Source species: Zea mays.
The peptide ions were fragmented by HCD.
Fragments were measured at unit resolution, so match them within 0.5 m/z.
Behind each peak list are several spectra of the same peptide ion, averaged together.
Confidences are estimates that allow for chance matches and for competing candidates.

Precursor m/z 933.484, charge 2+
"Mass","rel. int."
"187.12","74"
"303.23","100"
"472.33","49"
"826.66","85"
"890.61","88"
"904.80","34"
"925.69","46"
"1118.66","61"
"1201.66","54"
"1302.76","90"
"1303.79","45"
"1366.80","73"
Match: VTDALTM[+15.9949]EVVEM[+15.9949]VLVGK
Estimated confidence: 0.90
Mods: oxidation on M7 and oxidation on M12 | Calculated mass: 1864.9526 Da | Share of listed intensity explained: 46% | Bond coverage: 4 of 16 | Order not shown by the fragments: V1-L5, T6-M7, E8-V9, V10-L14, V15-K17
Ion assignments:
y3+ 303.23
y8+ 890.61
y12+ 1366.80
y10+ 1118.66
a5+ 472.33